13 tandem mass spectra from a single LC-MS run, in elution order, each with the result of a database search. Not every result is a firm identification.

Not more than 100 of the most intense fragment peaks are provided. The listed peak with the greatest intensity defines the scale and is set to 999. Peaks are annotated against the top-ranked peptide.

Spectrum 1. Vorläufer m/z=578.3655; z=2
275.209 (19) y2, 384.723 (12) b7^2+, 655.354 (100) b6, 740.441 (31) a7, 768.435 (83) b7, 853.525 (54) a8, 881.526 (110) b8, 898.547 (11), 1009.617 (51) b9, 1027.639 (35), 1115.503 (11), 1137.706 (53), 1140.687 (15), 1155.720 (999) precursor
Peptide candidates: {"RQGALELIKK": "90%"}

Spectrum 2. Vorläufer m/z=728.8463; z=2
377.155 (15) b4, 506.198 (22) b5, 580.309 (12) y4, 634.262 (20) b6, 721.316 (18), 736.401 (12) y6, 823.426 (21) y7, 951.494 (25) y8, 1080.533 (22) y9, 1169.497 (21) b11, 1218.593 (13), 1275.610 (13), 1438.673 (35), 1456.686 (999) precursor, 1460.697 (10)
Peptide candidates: {"[-17.0265]-QAGHEQSGVYELR": "90%"}

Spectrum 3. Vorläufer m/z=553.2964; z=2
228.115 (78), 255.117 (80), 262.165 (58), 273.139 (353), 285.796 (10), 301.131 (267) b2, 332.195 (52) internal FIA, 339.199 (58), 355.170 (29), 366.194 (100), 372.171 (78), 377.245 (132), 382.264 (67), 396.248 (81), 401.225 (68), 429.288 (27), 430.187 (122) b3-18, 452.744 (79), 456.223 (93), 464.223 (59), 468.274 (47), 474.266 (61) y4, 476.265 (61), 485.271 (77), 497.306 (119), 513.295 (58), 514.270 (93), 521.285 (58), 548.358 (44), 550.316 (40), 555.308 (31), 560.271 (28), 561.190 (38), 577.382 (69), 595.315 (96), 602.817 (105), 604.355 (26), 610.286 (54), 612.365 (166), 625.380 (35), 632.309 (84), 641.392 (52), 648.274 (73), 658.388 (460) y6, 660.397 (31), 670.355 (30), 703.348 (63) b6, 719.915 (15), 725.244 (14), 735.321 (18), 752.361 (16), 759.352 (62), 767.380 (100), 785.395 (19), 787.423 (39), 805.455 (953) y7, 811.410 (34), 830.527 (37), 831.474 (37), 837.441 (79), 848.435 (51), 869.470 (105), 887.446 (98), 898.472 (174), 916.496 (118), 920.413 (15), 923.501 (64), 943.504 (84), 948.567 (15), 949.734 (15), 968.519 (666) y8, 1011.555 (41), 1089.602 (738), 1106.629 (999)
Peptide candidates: {"HYFIAAVER": "80%", "none of these": "20%"}

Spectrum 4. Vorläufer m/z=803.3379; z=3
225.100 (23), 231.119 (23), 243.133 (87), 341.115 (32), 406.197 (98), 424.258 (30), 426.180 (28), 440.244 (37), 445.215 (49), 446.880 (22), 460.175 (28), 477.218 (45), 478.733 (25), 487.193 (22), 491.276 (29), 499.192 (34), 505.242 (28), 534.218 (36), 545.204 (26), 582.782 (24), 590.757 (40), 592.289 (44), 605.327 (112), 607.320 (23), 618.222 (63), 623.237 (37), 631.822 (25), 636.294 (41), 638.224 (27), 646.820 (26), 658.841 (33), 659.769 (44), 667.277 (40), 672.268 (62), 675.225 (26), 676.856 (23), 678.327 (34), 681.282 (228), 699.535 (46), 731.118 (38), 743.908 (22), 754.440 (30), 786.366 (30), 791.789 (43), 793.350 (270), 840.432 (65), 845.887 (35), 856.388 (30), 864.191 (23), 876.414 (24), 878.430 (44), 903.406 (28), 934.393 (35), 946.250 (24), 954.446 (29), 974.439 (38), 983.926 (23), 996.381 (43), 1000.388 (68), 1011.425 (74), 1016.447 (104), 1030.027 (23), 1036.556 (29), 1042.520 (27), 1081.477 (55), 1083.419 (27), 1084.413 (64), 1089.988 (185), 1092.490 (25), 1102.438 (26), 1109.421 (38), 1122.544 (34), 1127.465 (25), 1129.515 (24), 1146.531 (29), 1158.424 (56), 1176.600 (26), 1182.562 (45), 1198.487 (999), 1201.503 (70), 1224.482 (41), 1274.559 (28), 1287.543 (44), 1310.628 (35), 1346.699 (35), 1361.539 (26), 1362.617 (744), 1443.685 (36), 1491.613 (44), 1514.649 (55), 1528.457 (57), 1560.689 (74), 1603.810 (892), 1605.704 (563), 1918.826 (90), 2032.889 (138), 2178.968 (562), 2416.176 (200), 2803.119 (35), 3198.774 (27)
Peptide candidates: no reliable match

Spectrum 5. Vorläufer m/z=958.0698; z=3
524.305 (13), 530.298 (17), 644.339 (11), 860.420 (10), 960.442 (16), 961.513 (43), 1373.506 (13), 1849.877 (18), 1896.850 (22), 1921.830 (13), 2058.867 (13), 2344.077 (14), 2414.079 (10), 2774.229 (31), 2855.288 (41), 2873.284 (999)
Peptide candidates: unassigned

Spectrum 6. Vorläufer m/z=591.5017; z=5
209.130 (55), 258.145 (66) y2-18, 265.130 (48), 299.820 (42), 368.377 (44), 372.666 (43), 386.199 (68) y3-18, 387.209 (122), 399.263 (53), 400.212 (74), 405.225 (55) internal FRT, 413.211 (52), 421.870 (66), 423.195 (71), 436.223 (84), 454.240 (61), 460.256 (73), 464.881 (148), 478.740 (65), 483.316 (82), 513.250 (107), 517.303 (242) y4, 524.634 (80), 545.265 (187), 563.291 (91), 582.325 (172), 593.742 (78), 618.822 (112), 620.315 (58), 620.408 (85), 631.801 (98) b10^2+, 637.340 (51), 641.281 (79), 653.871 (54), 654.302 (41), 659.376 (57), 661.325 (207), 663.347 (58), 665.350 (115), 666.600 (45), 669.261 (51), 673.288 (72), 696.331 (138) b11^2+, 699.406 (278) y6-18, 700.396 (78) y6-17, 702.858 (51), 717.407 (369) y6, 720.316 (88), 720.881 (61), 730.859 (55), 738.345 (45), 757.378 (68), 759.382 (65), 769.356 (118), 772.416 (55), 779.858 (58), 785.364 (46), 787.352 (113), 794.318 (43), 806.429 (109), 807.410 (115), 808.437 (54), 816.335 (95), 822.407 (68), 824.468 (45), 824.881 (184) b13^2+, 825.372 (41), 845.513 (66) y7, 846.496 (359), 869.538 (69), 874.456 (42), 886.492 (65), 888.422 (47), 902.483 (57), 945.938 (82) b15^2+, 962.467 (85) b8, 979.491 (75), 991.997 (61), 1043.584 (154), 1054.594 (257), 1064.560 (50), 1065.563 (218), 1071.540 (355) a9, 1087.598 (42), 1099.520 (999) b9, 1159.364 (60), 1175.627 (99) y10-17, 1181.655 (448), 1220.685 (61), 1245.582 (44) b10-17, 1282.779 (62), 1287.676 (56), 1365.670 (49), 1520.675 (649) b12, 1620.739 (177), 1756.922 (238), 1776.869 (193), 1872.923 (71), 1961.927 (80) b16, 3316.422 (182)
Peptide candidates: {"GEKNFRTEHYEEQIEAFKSIIQEK": "90%"}

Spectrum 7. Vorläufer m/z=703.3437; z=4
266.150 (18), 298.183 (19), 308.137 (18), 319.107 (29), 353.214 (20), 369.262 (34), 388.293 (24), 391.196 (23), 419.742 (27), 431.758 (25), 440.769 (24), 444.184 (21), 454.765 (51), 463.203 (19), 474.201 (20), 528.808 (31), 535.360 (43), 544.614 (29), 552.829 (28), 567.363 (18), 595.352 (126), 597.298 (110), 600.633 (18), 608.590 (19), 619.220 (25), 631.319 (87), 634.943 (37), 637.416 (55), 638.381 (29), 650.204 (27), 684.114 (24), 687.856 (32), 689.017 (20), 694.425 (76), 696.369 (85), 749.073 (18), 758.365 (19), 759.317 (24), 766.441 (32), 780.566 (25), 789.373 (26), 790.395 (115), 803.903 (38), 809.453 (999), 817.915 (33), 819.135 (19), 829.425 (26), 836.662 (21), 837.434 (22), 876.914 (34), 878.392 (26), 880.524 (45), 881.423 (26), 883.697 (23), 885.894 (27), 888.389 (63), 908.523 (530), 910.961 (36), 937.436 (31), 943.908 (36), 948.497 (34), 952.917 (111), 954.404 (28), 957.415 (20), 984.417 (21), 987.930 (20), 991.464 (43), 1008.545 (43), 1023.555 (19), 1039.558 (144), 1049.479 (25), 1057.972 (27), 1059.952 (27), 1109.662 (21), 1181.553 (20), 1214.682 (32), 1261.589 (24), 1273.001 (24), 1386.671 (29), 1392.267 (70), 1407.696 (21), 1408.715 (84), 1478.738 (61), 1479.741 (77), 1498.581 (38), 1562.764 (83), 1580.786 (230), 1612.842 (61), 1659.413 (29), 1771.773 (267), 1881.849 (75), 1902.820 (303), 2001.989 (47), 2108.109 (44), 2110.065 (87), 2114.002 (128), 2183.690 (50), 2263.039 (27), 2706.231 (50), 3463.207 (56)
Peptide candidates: unassigned

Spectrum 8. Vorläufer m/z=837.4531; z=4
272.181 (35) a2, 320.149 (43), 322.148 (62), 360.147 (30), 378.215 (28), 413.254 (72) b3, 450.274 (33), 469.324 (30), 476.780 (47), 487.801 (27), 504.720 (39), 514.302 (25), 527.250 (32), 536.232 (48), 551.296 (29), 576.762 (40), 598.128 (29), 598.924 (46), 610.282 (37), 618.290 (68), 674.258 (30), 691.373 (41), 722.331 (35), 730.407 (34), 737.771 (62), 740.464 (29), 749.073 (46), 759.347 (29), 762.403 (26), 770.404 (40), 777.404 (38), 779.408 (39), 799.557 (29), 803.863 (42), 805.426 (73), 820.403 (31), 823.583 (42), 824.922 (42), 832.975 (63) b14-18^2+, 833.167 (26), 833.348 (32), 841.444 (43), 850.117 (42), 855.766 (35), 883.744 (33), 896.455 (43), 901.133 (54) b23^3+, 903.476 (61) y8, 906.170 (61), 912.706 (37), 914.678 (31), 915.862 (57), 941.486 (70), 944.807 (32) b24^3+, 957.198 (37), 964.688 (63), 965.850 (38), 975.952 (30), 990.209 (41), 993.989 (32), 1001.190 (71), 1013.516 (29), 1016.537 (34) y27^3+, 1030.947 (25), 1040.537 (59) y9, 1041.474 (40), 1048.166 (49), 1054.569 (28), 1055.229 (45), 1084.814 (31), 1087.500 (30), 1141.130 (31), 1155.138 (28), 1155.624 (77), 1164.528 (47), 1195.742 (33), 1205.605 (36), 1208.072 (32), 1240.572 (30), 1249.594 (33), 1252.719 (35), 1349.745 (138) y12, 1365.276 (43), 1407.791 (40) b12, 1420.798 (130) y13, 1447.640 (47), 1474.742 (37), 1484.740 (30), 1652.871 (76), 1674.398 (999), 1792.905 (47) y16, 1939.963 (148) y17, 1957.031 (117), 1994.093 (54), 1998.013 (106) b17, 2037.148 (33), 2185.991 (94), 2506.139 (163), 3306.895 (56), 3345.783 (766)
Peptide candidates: {"WLILEKQKPDGVFQEDAPVIHQEMIGGLR": "90%"}

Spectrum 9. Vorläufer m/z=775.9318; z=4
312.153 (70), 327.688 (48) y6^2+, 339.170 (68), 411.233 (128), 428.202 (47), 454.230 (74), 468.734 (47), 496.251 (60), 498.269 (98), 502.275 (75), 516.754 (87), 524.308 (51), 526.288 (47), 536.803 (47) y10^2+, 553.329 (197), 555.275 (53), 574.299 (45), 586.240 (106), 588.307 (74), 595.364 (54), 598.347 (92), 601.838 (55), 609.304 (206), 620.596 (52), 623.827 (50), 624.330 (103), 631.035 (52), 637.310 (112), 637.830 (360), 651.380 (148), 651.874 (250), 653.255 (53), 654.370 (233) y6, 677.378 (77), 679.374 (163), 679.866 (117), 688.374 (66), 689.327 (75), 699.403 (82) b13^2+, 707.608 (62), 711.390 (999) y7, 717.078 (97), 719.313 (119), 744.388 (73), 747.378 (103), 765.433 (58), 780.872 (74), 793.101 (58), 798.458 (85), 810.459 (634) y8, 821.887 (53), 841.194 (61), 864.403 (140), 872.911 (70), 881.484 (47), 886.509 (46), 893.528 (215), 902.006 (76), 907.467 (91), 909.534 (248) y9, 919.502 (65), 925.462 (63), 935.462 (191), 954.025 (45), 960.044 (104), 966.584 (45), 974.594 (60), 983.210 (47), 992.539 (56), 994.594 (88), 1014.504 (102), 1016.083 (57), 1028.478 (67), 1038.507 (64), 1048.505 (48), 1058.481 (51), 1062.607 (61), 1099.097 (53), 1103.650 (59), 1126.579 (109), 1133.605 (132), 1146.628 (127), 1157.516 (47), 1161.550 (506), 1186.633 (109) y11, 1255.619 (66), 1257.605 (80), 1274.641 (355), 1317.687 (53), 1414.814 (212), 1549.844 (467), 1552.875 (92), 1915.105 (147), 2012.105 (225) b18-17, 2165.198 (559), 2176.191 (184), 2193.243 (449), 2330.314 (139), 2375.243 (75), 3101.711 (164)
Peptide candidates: {"[-17.0265]-QVRPIVGPFHAVLKLEM[+15.9949]NYVVGGVVSHR": "90%"}

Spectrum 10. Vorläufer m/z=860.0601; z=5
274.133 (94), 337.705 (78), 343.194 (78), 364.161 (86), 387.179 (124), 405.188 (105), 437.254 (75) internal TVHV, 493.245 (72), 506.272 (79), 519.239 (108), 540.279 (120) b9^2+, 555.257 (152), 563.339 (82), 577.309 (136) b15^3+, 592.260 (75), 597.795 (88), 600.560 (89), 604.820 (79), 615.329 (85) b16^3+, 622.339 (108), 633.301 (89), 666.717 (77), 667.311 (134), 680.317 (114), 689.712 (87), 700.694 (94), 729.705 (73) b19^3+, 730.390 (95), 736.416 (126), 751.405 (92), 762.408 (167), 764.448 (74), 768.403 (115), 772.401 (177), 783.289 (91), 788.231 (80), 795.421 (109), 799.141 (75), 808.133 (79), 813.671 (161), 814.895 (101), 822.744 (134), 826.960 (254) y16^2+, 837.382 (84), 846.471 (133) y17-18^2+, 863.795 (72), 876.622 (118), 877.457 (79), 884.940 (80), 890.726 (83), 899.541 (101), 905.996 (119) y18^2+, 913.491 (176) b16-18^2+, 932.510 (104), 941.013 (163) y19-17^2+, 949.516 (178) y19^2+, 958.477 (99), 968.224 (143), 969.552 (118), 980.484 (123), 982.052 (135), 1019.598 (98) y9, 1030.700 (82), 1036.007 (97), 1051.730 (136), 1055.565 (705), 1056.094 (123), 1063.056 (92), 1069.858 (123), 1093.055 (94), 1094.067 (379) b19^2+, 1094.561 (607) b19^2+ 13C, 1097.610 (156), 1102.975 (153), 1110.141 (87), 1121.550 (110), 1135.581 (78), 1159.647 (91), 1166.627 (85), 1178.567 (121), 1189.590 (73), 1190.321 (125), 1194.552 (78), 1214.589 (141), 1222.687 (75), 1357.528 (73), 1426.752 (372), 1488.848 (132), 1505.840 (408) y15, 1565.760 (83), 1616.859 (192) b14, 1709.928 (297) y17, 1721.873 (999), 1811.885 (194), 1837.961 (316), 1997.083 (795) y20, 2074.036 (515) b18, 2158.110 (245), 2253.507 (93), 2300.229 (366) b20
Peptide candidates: {"M[+15.9949]TDKNFLGRPVEVLLNDDLIVSTGFGSGLATVHVTTVVHK": "90%"}

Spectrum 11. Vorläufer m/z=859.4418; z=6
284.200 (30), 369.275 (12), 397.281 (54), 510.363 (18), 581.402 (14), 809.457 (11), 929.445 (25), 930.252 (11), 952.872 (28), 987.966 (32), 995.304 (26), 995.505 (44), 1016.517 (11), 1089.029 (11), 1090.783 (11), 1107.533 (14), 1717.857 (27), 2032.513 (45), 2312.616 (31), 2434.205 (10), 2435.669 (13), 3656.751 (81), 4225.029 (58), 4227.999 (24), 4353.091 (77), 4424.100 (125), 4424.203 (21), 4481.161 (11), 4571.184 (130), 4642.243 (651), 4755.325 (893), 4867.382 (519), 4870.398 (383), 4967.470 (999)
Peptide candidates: unknown

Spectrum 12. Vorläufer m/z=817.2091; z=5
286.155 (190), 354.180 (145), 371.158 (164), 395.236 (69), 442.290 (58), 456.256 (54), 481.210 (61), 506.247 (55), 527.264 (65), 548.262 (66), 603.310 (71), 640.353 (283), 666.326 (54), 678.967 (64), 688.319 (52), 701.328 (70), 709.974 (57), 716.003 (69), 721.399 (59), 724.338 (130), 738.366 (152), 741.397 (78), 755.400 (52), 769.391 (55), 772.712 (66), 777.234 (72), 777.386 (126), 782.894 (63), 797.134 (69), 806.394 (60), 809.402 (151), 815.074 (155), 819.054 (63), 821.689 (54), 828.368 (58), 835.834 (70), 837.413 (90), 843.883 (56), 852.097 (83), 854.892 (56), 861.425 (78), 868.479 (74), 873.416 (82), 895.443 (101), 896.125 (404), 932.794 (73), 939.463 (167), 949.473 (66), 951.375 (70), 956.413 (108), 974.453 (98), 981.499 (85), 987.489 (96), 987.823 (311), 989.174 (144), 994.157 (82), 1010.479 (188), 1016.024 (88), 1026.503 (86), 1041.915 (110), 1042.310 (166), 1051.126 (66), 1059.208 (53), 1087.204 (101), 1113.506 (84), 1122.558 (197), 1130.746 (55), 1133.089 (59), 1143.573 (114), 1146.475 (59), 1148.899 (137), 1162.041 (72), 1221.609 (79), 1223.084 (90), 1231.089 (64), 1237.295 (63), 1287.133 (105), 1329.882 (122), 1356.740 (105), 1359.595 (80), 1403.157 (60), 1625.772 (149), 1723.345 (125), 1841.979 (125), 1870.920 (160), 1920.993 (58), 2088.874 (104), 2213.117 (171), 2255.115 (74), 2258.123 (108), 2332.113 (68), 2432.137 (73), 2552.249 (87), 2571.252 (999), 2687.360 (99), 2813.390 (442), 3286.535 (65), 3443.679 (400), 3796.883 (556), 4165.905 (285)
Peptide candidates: no peptide assigned

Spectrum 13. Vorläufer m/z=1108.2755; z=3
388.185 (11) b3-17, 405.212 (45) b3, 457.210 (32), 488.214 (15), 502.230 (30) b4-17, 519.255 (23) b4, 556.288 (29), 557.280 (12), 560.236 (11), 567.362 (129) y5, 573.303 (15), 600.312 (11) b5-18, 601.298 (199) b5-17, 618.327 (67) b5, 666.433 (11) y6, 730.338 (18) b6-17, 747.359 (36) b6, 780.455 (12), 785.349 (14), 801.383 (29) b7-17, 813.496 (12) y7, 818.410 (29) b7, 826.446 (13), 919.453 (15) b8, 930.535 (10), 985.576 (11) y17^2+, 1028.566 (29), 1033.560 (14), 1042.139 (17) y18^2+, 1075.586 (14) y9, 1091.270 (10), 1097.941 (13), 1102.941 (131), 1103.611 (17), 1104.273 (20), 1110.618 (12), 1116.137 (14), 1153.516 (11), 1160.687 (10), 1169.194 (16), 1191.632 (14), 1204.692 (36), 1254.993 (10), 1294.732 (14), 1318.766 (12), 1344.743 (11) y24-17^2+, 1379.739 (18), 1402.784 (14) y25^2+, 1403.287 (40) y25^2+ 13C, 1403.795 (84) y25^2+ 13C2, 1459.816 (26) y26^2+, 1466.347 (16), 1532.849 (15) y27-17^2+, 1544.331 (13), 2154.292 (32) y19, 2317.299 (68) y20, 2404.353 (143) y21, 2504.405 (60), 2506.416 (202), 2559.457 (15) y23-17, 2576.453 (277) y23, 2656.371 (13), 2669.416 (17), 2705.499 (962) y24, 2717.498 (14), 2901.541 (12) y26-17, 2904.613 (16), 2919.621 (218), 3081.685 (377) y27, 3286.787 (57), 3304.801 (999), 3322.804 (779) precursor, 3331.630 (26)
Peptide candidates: {"QLYNVEATSYALLALLQLKDFDFVPPVVR": "99%"}

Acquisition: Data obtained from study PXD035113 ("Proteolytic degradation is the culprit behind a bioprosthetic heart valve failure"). The sample was obtained from Homo sapiens. The study asks which factors drive structural valve deterioration of bioprosthetic heart valves fixed with ethylene glycol diglycidyl ether (EGDE) instead of glutaraldehyde. Proteomes of EGDE-treated bioprosthetic valves explanted because of structural valve deterioration were compared with native aortic valves excised for calcific aortic valve disease. Leaflet tissue homogenised in T-PER with protease inhibitors, acetone precipitation, urea, DTT/iodoacetamide, trypsin digestion, C18 ZipTip desalting; nanoUHPLC C18 (Bruker Fifteen column), timsTOF Pro DDA-PASEF, positive mode. Proteolytic enzyme: trypsin.